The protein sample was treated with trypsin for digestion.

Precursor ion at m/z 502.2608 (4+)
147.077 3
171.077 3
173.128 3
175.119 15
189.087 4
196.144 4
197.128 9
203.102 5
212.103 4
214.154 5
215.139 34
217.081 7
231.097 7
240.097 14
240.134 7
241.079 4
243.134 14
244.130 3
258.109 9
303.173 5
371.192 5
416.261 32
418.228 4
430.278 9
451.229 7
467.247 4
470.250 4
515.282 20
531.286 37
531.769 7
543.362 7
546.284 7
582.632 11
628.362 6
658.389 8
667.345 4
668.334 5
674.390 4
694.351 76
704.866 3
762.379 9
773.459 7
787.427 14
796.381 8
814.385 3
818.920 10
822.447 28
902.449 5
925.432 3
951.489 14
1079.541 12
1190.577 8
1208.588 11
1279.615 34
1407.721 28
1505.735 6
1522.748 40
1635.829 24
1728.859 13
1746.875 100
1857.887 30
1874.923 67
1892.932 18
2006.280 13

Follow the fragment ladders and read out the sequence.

The 4+ precursor ion, m/z 502.2608, has neutral mass 2005.014 Da.

From the C-terminus, the y series, with water plus one proton (19.018) as its origin:
y1 175.119: +156.101 = R
y3 416.261: +241.142 = a gap that fits L/I + Q (order open)
y4 531.286: +115.025 = D
y5 694.351: +163.065 = Y
y6 822.447: +128.096 = K
y7 951.489: +129.042 = E
y8 1079.541: +128.052 = Q
y9 1208.588: +129.047 = E
y10 1279.615: +71.027 = A
y11 1407.721: +128.106 = K
y12 1522.748: +115.027 = D
y13 1635.829: +113.081 = L/I
y15 1892.932: +257.103 = a gap that fits A + W, or C(+57.02) + P, or E + Q (order open)
MH+ - last y ion: 113.09 = L/I

b series read N-terminus first; origin at a proton (1.007):
b2 243.134: +242.127 = a gap that fits E + L/I, or K + N (order open)
b3 371.192: +128.058 = Q

Joining the ladders at b 243.134 and y 1892.932: 129.04 = E

These singly charged ions give only part of the sequence: LEQLDKAEQEKYD[241.142 Da]R. Leu and Ile weigh the same, so both are written L.

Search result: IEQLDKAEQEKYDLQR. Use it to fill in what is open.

Gap 241.142 -> LQ (241.143)
Calculated mass 2005.012 Da; observed 2005.014 Da.

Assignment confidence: 99%
Assigned peaks:
y1	175.119
y3	416.261
y4	531.286
y5	694.351
y6	822.447
y7	951.489
y8	1079.541
y9	1208.588
y10	1279.615
y11	1407.721
y12	1522.748
y13	1635.829
y15	1892.932
b2	243.134
b3	371.192
y8-NH3^2	531.769
y9-H2O	1190.577
y14-NH3	1746.875
y15-H2O	1874.923
b4-NH3	467.247
a2	215.139
int EQ-H2O	240.097
int DK	244.130
int EQ	258.109
Likely co-fragmented peptide: TDEDLALAR/2 at m/z 502.26, with b2 217.081, y4 430.278, y5 543.362, y6 658.389, y7 787.427